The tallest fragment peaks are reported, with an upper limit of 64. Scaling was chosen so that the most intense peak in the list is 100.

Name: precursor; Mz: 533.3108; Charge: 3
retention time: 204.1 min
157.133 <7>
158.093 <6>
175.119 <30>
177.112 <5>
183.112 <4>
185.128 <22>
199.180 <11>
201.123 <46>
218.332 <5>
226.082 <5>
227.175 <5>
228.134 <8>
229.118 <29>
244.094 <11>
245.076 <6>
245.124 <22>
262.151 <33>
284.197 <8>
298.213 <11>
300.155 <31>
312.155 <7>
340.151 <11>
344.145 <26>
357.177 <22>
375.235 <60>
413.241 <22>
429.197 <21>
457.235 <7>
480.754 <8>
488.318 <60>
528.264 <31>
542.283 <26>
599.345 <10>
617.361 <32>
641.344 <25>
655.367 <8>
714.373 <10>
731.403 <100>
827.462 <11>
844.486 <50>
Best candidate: VEDIALLLNELISR (very high, 99%)
Calculated mass: 1596.9087 Da
Mass error: +1.2 ppm
Explained intensity: 90%
Bonds covered: 11 of 13
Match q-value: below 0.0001
Organism: Pseudomonas aeruginosa
Observed mass: 1596.911 Da
Order not fixed by the main ion series: V1-E2, I4-A5
Fragment matches: {"int. IA-CO": 157.133, "y1-NH3": 158.093, "y1": 175.119, "int. IA": 185.128, "int. LL-CO": 199.180, "a2": 201.123, "int. NE-H2O": 226.082, "int. LL": 227.175, "int. LN": 228.134, "b2": 229.118, "int. NE": 244.094, "int. ED": 245.076, "y2-NH3": 245.124, "y2": 262.151, "int. IAL": 298.213, "int. DIA": 300.155, "b3": 344.145, "int. LNE": 357.177, "y3": 375.235, "int. DIAL": 413.241, "int. EDIA": 429.197, "y4": 488.318, "b5": 528.264, "y5-H2O": 599.345, "y5": 617.361, "b6": 641.344, "y6-NH3": 714.373, "y6": 731.403, "y7-NH3": 827.462, "y7": 844.486}

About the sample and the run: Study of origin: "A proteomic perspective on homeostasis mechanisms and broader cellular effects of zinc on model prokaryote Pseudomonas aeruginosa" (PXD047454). Organism of origin: Pseudomonas aeruginosa PAO1. Sample conditions: material: cells; medium: M9 minimal medium; time: 16 h (mid-log phase). enzyme=trypsin. What were the spectra measured on? Q Exactive.